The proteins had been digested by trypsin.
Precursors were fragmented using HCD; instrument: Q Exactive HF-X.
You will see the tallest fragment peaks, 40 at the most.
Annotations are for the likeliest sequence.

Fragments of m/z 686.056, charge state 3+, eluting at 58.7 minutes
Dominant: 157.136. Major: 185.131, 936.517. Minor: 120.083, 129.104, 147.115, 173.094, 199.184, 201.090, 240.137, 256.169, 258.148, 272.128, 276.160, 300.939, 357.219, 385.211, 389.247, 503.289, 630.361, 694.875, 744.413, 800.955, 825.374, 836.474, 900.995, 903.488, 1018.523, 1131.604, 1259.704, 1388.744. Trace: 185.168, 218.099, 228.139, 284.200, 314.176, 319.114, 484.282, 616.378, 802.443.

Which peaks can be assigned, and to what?
157.136 a2
185.131 b2
936.517 y17++
272.128 AEA internal
836.474 y15++
201.090 AE internal
129.104 y1-H2O
256.169 b3
1131.604 y10
1018.523 y9
744.413 y13++
385.211 b4
900.995 y16++
800.955 y14++
357.219 a4
147.115 y1
903.488 y8
258.148 y2-H2O
503.289 y4
1388.744 y12
694.875 y12++
173.094 AE-CO internal
276.160 y2
630.361 y11++
1259.704 y11
389.247 y3
616.378 y5
802.443 y7
228.139 LN internal
314.176 IAE internal
284.200 ALV internal

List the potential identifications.
AIAEALVEKLDTDALNIEK
Est. probability: 0.99
Competing matches: nothing close

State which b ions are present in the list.
b2, b3 and b4.